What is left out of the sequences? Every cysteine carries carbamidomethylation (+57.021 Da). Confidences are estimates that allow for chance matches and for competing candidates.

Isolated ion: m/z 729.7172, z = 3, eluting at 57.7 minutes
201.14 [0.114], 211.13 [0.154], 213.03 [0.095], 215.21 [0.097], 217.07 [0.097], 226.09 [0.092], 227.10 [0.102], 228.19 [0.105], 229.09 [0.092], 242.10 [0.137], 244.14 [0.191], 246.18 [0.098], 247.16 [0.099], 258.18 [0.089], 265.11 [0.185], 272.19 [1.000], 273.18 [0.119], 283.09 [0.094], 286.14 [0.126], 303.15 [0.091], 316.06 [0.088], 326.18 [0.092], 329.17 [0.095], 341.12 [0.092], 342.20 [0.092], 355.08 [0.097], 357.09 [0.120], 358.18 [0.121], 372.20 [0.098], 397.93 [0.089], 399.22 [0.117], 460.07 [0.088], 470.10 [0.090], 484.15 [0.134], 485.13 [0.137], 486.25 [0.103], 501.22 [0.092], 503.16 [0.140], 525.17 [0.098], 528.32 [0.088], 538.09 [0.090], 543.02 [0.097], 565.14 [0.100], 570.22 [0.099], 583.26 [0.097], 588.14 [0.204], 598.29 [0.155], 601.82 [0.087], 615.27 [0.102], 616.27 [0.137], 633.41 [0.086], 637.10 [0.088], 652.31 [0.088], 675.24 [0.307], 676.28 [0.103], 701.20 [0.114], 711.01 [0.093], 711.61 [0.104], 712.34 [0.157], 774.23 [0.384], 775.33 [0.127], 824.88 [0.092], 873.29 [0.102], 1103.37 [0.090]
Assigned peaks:
ion	m/z
a(2)	265.11
y(2)	272.19
y(4)-NH3	484.15
b(4)-H2O	485.13
y(4)	501.22
b(4)	503.16
y(5)	588.14
b(5)-H2O or b(12)-H2O²⁺	598.29
b(5)	616.27
y(6)	675.24
y(6)+i	676.28
y(14)²⁺	701.20
y(7)	774.23
y(7)+i	775.33
y(8)	873.29
Best candidate: EYPLILGIDAAGTVVSSNDPR
Certainty: 0.90
Elemental formula: C96H155N25O33; Explained intensity: 40%; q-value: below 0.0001; Source protein: Putative quinone oxidoreductase YhfP (yhfP, O07615); Location: 60-80

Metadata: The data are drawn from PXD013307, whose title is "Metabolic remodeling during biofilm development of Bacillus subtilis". The sample analysed here came from Bacillus subtilis subsp. subtilis NCIB 3610 = ATCC 6051 = DSM 10. Sample conditions: strain: NCIB 3610; material: pellicle biofilm cells; time: 28 h. The peptides result from digestion with trypsin. The fragments were produced by HCD. The fragment scans are low resolution (about ±0.5 m/z).